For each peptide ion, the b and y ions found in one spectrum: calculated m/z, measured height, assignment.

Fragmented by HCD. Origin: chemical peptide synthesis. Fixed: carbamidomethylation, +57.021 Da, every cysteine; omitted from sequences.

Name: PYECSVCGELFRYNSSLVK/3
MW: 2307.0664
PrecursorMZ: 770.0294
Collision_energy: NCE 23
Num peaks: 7
261.123 33 b2
390.166 17 b3
786.896 17 y13^2+
879.946 33 y15^2+
959.961 50 y16^2+
1024.482 100 y17^2+
1106.014 33 y18^2+

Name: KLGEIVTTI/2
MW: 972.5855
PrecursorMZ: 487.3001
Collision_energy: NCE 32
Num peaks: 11
132.102 94 y1
233.150 100 y2
242.186 7 b2
320.705 2 b6^2+
334.197 8 y3
371.229 9 b7^2+
428.250 18 b4
541.334 79 b5
640.403 61 b6
741.451 37 b7
842.498 27 b8

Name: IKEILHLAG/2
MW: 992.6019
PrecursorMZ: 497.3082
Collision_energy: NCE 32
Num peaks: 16
147.076 23 y2
242.186 34 b2
260.160 14 y3
367.732 81 b6^2+
371.229 35 b3
397.219 71 y4
424.274 15 b7^2+
440.766 76 y8^2+
459.792 14 b8^2+
484.313 18 b4
510.303 26 y5
597.397 14 b5
623.388 25 y6
734.456 100 b6
752.430 99 y7
880.525 46 y8

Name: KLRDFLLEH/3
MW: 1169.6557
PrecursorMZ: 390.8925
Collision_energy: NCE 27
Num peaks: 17
156.077 89 y1
256.147 2 y4^2+
257.161 7 b4^2+
285.119 15 y2
330.695 2 b5^2+
387.237 5 b6^2+
398.203 25 y3
398.287 1 b3
443.779 5 b7^2+
465.246 10 y7^2+
508.300 5 b8^2+
511.287 8 y4
521.788 100 y8^2+
658.356 8 y5
660.383 3 b5
773.467 4 b6
886.551 2 b7

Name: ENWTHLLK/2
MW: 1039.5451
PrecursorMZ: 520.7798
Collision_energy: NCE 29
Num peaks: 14
147.113 86 y1
244.093 41 b2
260.197 46 y2
373.281 35 y3
399.237 24 y6^2+
430.172 7 b3
456.259 27 y7^2+
510.340 58 y4
611.388 100 y5
668.279 11 b5
781.363 24 b6
797.467 93 y6
894.447 20 b7
911.510 12 y7

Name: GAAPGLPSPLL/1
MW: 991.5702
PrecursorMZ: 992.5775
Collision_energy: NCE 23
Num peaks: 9
342.239 8 y3
467.261 22 b6
526.324 82 y5
564.314 3 b7
639.408 3 y6
651.346 17 b8
793.482 100 y8
861.483 12 b10
864.519 17 y9

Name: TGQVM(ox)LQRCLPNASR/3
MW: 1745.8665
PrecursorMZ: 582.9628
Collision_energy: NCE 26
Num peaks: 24
159.076 14 b2
175.119 2 y1
272.646 14 y5^2+
287.135 23 b3
386.203 7 b4
447.231 5 y4
465.745 5 b8^2+
487.253 16 y8^2+
533.239 5 b5
544.284 81 y5
545.760 14 b9^2+
551.283 21 y9^2+
602.302 12 b10^2+
607.825 28 y10^2+
646.323 2 b6
657.368 2 y6
681.342 77 y11^2+
730.877 100 y12^2+
774.381 5 b7
786.885 7 b14^2+
794.906 33 y13^2+
817.398 5 y7
823.417 28 y14^2+
1203.597 2 b10

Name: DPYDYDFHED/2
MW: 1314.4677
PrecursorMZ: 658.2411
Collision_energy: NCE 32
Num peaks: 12
134.045 31 y1
213.087 99 b2
263.087 13 y2
376.150 53 b3
400.146 100 y3
491.177 30 b4
547.215 37 y4
600.728 38 y9^2+
662.242 27 y5
825.305 54 y6
940.332 86 y7
1103.395 56 y8

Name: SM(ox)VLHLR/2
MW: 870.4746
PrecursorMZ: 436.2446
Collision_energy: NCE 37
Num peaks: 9
175.119 68 y1
235.075 61 b2
269.677 9 y4^2+
288.203 26 y2
319.211 5 y5^2+
334.143 13 b3
425.262 73 y3
538.346 100 y4
637.414 96 y5

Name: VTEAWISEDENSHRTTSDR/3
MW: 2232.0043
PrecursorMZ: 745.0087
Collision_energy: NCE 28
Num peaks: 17
175.119 9 y1
201.123 16 b2
330.166 9 b3
401.203 15 b4
537.258 2 y9^2+
587.282 11 b5
601.779 8 y10^2+
659.293 7 y11^2+
700.366 5 b6
723.814 11 y12^2+
767.330 100 y13^2+
823.872 89 y14^2+
916.912 70 y15^2+
952.430 40 y16^2+
1016.951 39 y17^2+
1029.954 2 b18^2+
1067.475 11 y18^2+

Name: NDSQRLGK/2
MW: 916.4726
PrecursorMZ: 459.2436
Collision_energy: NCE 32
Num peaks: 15
147.113 22 y1
204.134 19 y2
230.077 37 b2
301.193 3 y5^2+
317.109 5 b3
317.218 6 y3
344.709 51 y6^2+
402.222 44 y7^2+
473.319 14 y4
601.269 13 b5
601.378 31 y5
688.410 100 y6
714.353 6 b6
771.374 14 b7
803.437 38 y7